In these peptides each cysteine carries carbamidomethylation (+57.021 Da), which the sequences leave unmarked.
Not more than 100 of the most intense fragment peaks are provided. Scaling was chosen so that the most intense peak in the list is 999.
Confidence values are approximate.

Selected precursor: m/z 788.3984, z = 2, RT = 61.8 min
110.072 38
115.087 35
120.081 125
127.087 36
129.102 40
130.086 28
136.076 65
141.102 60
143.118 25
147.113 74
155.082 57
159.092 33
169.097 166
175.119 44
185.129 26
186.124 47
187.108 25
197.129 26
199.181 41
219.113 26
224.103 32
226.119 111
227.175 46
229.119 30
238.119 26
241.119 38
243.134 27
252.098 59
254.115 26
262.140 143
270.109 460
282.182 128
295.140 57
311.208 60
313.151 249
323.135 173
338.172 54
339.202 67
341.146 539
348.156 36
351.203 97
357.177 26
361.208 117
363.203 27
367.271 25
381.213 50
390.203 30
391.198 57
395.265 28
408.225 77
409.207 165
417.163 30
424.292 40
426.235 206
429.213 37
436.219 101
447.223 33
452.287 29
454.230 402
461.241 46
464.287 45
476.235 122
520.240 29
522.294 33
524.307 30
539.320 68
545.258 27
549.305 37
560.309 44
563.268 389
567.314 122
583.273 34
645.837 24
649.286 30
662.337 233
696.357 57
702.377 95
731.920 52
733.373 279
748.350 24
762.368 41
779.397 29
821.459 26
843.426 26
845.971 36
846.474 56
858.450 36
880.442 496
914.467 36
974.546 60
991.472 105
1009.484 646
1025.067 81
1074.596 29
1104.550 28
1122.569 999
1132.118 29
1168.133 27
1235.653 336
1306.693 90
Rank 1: DGPALLEFAVSDVDK
Confidence: 99%
Competing matches: n/a
Mods: none
Elemental formula: C70H110N16O25
Calculated mass: 1574.7828 Da
Mass error: -0.4 ppm
Intensity explained: 80%
Organism: Cupriavidus necator
Observed mass: 1574.782 Da
Peak identities: imm. F 120.08; internal GP-CO 127.09; y1-H2O 129.10; y1-NH3 130.09; internal PA-CO 141.10; y1 147.11; internal GP 155.08; internal PA 169.10; internal AL 185.13; internal VS 187.11; internal LL-CO 199.18; internal FA 219.11; internal GPA 226.12; internal LL 227.18; internal LE 243.13; b3-H2O 252.10; y2 262.14; b3 270.11; internal PAL 282.18; a4 313.15; b4-H2O 323.14; internal GPAL 339.20; b4 341.15; internal EFA 348.16; y3 361.21; internal LEF 390.20; internal PALL 395.27; internal SDVD 417.16; a5 426.24; b5-H2O 436.22; internal EFAV 447.22; b5 454.23; internal LEFA 461.24; y4 476.24; internal PALLE 524.31; a6 539.32; y5-H2O 545.26; b6-H2O 549.31; y5 563.27; b6 567.31; y6 662.34; b7 696.36; y13²⁺ 702.38; y7 733.37; prec-H2O²⁺ 779.40; b8 843.43; y8 880.44; b9 914.47; y9-H2O 991.47; y9 1009.48; y10-H2O 1104.55; y10 1122.57; y11 1235.65; y12 1306.69

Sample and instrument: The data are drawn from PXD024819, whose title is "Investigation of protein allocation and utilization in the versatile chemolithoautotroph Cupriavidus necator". Organism of origin: Cupriavidus necator H16. Sample conditions: strain: H16 (DSM 428); genome: GCA_000009285.2; material: whole cells; setting: chemostat steady state; medium: minimal medium, ammonium limitation (fructose carbon source); dilution rate: 0.25 per hour. Proteins were subjected to digestion with trypsin. Instrument used: Q Exactive HF. Fragmentation used: HCD.